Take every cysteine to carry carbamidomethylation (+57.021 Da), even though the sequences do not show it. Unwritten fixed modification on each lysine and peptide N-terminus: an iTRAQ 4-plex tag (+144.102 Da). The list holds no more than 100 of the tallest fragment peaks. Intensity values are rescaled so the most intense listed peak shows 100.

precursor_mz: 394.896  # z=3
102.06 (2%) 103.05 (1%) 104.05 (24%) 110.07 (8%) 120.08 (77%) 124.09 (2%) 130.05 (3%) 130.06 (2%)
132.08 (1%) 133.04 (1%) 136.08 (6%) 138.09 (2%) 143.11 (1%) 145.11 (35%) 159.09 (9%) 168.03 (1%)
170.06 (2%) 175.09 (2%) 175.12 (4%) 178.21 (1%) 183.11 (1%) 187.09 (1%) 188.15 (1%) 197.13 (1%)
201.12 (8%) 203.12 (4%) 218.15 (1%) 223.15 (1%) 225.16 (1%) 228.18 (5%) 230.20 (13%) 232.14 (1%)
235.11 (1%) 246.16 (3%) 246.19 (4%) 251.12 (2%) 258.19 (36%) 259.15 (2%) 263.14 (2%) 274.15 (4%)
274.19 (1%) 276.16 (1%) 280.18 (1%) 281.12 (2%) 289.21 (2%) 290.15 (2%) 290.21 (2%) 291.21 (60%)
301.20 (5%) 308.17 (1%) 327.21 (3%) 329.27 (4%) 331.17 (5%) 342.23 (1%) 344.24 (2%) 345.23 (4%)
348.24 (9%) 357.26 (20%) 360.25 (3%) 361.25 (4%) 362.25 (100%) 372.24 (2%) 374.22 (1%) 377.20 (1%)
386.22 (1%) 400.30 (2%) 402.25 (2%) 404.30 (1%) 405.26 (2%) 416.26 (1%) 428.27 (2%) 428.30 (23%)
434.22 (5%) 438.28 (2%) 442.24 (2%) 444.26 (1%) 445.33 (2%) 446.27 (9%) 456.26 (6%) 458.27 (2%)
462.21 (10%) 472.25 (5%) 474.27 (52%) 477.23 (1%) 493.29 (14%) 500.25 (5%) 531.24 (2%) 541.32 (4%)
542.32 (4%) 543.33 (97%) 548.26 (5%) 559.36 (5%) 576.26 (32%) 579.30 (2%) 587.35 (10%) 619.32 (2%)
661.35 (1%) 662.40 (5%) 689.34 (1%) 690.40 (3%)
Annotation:
- 291.21: y1 +K
- 362.25: y2 +A
- 493.29: y3 +M
- 258.19: b1 +L
- 357.26: b2 +V
- 428.30: b3 +A
- 543.33: b4 +D
- 690.40: b5 +F
- 274.19: y1-NH3
- 344.24: y2-H2O
- 345.23: y2-NH3
- 230.20: a1
- 329.27: a2
- 400.30: a3
- 662.40: a5
- 104.05: immonium M
- 120.08: immonium F
- 145.11: whole tag
Rank 1: LVADFMAK
Match confidence: 0.99
PTMs: only the fixed ones | Theoretical neutral mass: 1181.6722 Da | Matched intensity: 62% | Cleavages seen: 7 of 7 | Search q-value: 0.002 | Neutral mass: 1181.666 Da | Residues whose order the peaks leave open: none

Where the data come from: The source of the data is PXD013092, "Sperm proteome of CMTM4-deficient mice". The specimen is from Mus musculus. Experimental condition: material: sperm; itraq mix: Cmtm4 knockout and wild type. The digest was prepared with trypsin. Instrument used: Q Exactive.